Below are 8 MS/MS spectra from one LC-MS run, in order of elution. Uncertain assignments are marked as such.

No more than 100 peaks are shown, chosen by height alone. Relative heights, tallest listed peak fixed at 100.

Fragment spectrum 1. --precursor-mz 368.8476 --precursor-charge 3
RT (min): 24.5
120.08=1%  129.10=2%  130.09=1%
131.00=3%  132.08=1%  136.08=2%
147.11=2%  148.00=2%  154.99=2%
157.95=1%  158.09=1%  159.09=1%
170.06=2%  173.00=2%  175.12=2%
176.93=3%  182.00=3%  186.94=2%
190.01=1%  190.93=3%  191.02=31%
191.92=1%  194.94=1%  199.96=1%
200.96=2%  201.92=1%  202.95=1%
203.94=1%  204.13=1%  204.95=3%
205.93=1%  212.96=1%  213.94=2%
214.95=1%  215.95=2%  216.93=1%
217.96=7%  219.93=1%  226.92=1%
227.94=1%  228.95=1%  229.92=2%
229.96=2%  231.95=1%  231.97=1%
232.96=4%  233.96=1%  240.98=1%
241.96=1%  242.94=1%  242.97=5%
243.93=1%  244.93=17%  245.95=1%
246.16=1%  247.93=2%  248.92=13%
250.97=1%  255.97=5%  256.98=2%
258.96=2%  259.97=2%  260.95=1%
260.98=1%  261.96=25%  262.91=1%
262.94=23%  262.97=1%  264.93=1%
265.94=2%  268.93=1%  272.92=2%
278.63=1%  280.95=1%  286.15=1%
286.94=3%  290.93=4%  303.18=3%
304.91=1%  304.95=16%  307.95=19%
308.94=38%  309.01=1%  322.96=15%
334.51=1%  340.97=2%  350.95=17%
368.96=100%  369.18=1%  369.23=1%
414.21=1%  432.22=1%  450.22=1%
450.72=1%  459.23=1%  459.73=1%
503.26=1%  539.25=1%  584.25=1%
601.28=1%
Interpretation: WREEAEGAR as its M+1 isotope - 80%
Annotation:
y3 303.18
y1 175.12
b4 601.28
y4 432.22
y1-NH3 158.09
y8^2+ 459.23
Imm-W 159.09
y4-H2O 414.21
y2 246.16
b4-NH3 584.25
y8^2+ iso1 459.73
y5 503.26
y8-H2O^2+ 450.22
y8-H2O^2+ iso1 450.72
y3-NH3 286.15

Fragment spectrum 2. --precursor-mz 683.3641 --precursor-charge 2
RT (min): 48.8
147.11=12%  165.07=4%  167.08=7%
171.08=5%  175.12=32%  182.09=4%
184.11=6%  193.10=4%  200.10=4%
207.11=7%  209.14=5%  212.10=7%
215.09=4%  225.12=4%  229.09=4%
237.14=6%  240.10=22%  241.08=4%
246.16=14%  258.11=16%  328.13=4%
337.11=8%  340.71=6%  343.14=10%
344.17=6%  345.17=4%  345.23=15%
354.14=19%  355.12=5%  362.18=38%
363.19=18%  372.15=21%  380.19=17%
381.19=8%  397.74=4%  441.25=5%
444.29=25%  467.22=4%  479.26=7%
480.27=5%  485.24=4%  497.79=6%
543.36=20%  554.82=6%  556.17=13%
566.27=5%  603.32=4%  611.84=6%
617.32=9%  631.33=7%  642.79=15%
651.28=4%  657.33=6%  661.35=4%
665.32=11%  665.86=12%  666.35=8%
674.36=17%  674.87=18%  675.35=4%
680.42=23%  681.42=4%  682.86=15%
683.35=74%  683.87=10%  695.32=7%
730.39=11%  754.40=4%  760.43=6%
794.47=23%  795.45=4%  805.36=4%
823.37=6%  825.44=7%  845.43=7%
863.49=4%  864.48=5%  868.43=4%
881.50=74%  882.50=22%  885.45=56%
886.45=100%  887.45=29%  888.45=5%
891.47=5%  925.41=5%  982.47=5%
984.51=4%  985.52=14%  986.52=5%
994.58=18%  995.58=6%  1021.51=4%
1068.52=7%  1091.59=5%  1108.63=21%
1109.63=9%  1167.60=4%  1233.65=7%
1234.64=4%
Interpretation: [Acetyl]-TNNLSNHVVVAR - 70%
Annotation:
y8 881.50
y1 175.12
y4 444.29
y6 680.42
y7 794.47
b2-H2O 240.10
y8 iso1 882.50
b3 372.15
y10 1108.63
y5 543.36
b3-H2O 354.14
y9 994.58
precursor-H2O^2+ iso1 674.87
precursor-H2O^2+ 674.36
b2 258.11
y3 345.23
y2 246.16
y10 iso1 1109.63
b7 823.37
y9 iso1 995.58
y11^2+ 611.84
y9^2+ 497.79
y6^2+ 340.71
int HV 237.14
y10^2+ 554.82
y8-NH3 864.48
b3-NH3 355.12
int HV-CO 209.14
y8^2+ 441.25
y10-NH3 1091.59
y6 iso1 681.42
y11-NH3^2+ 603.32
b2-NH3 241.08
b4-H2O 467.22
b7-H2O 805.36
y8-H2O 863.49
b9 1021.51
b4 485.24
y7^2+ 397.74
int NN 229.09

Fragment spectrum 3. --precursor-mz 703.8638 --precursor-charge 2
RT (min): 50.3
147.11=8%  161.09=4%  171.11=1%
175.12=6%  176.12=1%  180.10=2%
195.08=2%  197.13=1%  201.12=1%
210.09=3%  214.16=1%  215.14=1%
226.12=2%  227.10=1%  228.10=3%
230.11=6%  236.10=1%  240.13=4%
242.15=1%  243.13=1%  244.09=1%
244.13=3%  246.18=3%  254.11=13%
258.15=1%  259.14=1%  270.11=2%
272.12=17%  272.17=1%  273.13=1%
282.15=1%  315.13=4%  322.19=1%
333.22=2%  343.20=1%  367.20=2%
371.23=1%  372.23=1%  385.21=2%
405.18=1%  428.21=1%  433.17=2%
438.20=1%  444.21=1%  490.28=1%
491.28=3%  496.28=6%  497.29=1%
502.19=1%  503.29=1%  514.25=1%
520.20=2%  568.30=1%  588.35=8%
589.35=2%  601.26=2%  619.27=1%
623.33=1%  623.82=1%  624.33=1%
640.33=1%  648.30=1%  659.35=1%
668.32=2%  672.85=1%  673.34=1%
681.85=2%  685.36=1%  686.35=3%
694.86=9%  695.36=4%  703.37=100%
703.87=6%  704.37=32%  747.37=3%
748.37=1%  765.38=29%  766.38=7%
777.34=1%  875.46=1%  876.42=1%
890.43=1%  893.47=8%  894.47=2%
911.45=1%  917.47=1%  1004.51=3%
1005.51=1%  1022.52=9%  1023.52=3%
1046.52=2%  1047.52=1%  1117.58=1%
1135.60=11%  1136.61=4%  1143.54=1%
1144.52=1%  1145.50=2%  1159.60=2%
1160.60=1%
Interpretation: [Acetyl]-TQIEKPGDYSVK - 90%
Bonds covered: 9 of 11
Residues whose order the peaks leave open: T1-Q2, G7-D8
Annotation:
y7 765.38
b2 272.12
b2-H2O 254.11
y10 1135.60
precursor-H2O^2+ 694.86
y9 1022.52
y1 147.11
y8 893.47
y7 iso1 766.38
y4 496.28
precursor^2+ 703.87
precursor-H2O^2+ iso1 695.36
y10 iso1 1136.61
int EK-H2O 240.13
y9 iso1 1023.52
y2 246.18
y7-H2O 747.37
y9-H2O 1004.51
a2 244.13
b3 385.21
b3-H2O 367.20
y8 iso1 894.47
y3 333.22
y6 668.32
int PGD 270.11
int PGDYS 520.20
int PGDY 433.17
y11-NH3^2+ 623.82
int PGDYSV 619.27
b10-H2O 1143.54
int QI 242.15
y10^2+ 568.30
b4 514.25
int QI-CO 214.16
b8 911.45
b2 iso1 273.13
b10-NH3 1144.52
y10-H2O 1117.58
int EK 258.15
b5-H2O 624.33
y7-H2O iso1 748.37
y11-H2O^2+ 623.33
y8-H2O 875.46
int IE 243.13
int IE-CO 215.14
y9-H2O iso1 1005.51

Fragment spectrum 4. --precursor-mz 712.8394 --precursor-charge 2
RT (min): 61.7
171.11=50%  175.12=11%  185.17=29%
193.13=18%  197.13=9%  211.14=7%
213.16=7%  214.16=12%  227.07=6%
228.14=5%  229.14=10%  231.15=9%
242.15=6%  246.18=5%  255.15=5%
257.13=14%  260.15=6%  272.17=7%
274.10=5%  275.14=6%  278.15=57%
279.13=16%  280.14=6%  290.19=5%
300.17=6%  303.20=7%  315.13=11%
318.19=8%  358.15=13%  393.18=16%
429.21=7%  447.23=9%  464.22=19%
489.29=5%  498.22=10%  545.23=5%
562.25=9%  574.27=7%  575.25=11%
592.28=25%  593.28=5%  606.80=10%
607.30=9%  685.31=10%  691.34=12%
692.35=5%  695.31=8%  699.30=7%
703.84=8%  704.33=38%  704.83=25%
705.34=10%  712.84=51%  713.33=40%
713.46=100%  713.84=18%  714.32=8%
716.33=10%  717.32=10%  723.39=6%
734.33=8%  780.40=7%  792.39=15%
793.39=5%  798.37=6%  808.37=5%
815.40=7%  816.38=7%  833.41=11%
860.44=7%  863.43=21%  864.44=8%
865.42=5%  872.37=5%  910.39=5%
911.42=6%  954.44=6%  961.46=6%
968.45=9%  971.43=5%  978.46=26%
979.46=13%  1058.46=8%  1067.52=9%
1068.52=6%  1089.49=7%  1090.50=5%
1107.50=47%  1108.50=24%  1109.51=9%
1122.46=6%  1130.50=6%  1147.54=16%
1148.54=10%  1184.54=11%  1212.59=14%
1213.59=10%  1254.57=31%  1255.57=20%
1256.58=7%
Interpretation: [Acetyl]-KFEDATVQADMK - 90%
Bonds covered: 10 of 11
Residues whose order the peaks leave open: M11-K12
Annotation:
y2 278.15
precursor^2+ 712.84
b1 171.11
y10 1107.50
precursor-NH3^2+ 704.33
y11 1254.57
y9 978.46
precursor-NH3^2+ iso1 704.83
y5 592.28
y10 iso1 1108.50
y8 863.43
y11 iso1 1255.57
y4 464.22
b10 1147.54
y3 393.18
y7 792.39
y9 iso1 979.46
y6 691.34
b7 833.41
int QAD 315.13
y5-NH3 575.25
b10 iso1 1148.54
b6-H2O 716.33
precursor-NH3^2+ iso2 705.34
b4 562.25
b3 447.23
b2 318.19
b6 734.33
precursor-H2O^2+ 703.84
y8 iso1 864.44
b7-H2O 815.40
b10^2+ 574.27
y11 iso2 1256.58
b3-H2O 429.21
y10-H2O 1089.49
b7-NH3 816.38
b2-H2O 300.17
b10-NH3 1130.50
y2-H2O 260.15
b8 961.46
b4-NH3 545.23
a2 290.19
y7 iso1 793.39
y6 iso1 692.35
int VQ 228.14
y5 iso1 593.28
y10-H2O iso1 1090.50

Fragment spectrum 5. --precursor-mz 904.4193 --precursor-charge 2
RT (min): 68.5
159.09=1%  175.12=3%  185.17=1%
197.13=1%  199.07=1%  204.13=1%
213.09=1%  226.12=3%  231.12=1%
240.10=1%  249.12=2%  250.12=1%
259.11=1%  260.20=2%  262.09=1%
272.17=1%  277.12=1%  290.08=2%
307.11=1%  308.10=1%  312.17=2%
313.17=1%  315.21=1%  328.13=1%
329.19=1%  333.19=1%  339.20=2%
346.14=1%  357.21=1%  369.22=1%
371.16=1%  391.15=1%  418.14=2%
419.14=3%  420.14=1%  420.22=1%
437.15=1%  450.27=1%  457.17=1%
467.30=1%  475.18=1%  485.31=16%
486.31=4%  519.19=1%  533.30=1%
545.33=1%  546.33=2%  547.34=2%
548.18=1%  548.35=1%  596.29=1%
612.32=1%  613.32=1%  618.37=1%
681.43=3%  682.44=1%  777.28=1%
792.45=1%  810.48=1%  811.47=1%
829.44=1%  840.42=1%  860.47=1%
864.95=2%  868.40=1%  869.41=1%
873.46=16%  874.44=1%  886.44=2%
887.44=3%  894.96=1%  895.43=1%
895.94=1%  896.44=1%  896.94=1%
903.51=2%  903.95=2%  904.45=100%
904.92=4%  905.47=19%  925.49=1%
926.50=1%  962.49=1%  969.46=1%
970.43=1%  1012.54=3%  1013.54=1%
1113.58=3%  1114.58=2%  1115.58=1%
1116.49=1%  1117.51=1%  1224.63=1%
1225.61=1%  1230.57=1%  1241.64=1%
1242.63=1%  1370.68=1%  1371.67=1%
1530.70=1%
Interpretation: EFC[Carbamidomethyl]EQTSDEPVPQLK as its M+1 isotope - 99%
Bonds covered: 10 of 14
Residues whose order the peaks leave open: E1-F2, P10-V11, P12-Q13, L14-K15
Annotation:
y4 485.31
y4 iso1 486.31
b3-H2O 419.14
y6 681.43
y10 1113.58
y9 1012.54
a2 249.12
y2 260.20
y10 iso1 1114.58
int PQL 339.20
int C[Carbamidomethyl]EQ 418.14
y9 iso1 1013.54
b2 277.12
b3 437.15
y12 1370.68
y6 iso1 682.44
y7 810.48
y11-NH3 1224.63
y11 1241.64
y8 925.49
y13 1530.70
b2-H2O 259.11
y11-H2O^2+ 612.32
y8 iso1 926.50
b4-H2O 548.18
y10 iso2 1115.58
y4-H2O 467.30
int C[Carbamidomethyl]EQT 519.19

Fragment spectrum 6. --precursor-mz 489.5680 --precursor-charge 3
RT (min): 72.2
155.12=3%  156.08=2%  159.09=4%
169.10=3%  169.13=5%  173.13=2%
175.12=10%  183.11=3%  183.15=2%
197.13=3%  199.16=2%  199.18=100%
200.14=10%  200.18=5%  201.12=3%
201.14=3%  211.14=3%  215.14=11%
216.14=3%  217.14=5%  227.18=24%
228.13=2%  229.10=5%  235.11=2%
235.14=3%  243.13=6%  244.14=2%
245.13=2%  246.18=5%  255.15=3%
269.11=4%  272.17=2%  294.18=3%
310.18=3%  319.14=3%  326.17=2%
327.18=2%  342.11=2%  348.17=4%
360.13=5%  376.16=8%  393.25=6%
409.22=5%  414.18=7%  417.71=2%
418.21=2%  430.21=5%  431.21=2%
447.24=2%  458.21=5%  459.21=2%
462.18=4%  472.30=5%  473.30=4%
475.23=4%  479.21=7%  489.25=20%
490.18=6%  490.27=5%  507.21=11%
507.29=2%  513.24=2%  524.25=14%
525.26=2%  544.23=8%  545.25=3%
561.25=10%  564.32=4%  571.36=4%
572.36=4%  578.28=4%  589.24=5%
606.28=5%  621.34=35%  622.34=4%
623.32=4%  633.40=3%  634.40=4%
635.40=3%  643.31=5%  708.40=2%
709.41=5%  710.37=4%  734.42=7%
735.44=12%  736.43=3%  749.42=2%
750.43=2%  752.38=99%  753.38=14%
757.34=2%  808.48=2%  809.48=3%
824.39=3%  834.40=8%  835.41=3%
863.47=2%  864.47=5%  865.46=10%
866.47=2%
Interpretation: HMAFGVNSVDSFR - 85%
Bonds covered: 8 of 12
Residues whose order the peaks leave open: H1-M2, A3-G5, S11-F12
Annotation:
y4 524.25
y1 175.12
b5 544.23
b8-NH3^2+ 414.18
y3 409.22
b6 643.31
y5 623.32
b2 269.11
y7 824.39
y4 iso1 525.26
b7 757.34
b4-H2O^2+ 235.11

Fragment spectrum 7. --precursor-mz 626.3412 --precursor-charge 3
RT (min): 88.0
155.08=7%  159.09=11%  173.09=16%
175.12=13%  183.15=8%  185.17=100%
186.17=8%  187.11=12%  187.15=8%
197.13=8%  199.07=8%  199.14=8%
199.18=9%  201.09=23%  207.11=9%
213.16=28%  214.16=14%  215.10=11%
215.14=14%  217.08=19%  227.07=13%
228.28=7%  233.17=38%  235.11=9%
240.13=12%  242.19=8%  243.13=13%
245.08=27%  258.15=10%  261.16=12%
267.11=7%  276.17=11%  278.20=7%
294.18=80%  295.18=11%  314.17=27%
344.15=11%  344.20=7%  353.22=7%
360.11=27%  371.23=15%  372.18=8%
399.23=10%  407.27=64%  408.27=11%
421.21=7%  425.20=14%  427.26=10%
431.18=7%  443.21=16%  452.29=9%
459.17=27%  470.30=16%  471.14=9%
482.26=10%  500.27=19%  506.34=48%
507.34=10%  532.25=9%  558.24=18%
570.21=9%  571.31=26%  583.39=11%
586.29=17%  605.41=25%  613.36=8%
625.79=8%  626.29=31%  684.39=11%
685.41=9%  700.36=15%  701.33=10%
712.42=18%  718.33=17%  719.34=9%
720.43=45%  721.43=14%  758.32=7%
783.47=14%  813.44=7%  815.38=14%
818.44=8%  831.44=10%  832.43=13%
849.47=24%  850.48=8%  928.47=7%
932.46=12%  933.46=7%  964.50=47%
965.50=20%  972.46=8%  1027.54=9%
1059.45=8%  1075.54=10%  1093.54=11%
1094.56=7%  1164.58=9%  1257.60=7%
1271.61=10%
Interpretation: VIKELEAEDEDVVLFK as its M+1 isotope - 99%
Bonds covered: 12 of 15
Residues whose order the peaks leave open: V1-I2, K3-E4, F15-K16
Annotation:
a2 185.17
y2 294.18
y3 407.27
y4 506.34
y8 964.50
y6 720.43
b2 213.16
int DEDV 459.17
int LEA 314.17
int DED 360.11
y5 605.41
y7 849.47
y8 iso1 965.50
int KELE 500.27
b6 712.42
b4 470.30
int IKE 371.23
y6 iso1 721.43
b7 783.47
y14^2+ 832.43
y3 iso1 408.27
int EDV 344.15
b5 583.39
y2 iso1 295.18
y2-H2O 276.17
y9 1093.54
int DVVL 427.26
y4 iso1 507.34
b11 1271.61
y9-H2O 1075.54
y10 1164.58
b4-H2O 452.29
b9 1027.54
y7 iso1 850.48
int ELE 372.18
a2 iso1 186.17
int IKE-H2O 353.22

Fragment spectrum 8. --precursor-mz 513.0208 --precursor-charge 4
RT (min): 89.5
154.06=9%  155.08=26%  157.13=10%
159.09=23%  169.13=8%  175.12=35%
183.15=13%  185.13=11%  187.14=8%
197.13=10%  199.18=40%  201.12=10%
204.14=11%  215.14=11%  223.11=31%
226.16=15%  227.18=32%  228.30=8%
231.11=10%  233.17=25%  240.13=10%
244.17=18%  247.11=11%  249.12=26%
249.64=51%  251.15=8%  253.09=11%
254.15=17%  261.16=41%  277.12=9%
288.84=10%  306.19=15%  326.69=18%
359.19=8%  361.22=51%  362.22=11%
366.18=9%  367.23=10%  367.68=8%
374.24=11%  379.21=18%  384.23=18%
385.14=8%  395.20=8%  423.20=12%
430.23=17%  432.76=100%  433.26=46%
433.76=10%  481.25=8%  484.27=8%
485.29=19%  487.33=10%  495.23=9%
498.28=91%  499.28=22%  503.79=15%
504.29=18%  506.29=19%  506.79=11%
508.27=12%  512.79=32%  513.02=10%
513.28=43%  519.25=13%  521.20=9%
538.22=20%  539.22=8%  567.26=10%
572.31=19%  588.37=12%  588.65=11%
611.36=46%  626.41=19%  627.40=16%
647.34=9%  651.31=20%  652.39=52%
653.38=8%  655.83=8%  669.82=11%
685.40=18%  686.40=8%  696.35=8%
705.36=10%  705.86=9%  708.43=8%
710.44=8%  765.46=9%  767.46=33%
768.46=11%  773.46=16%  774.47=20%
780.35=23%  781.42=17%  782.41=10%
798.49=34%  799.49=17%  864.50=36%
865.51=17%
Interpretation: N[Deamidated]GLHDLEKEFPGVIHSVR as its M+1 isotope - 90%
Bonds covered: 12 of 17
Residues whose order the peaks leave open: N1-H4, K8-E9, S16-V17
Annotation:
y8^2+ 432.76
y4 498.28
y3 361.22
y4^2+ 249.64
y8^2+ iso1 433.26
y5 611.36
y8 864.50
y1 175.12
y7 767.46
b7 780.35
y4 iso1 499.28
b6 651.31
b5 538.22
y9^2+ 506.29
y7^2+ 384.23
y13^3+ 504.29
int PGV 254.15
y8 iso1 865.51
y5^2+ 306.19
b9^2+ 519.25
b4 423.20
precursor-H2O^4+ 508.27
b12^2+ 669.82
y9^2+ iso1 506.79
y7 iso1 768.46
y3 iso1 362.22
y8^3+ 288.84
int PGVI 367.23
y8^2+ iso2 433.76
b5-NH3 521.20
int LHD 366.18
y4-NH3 481.25
a4 395.20
y6 710.44

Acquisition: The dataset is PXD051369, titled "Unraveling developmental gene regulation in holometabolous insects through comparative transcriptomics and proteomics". The sample originates from Bombyx mori. Conditions of this sample: material: whole animal; time: pupa, day 3 post-pupation; stage: pupa. The protease used was trypsin. Spectra were acquired by HCD fragmentation; the instrument was Orbitrap Exploris 480.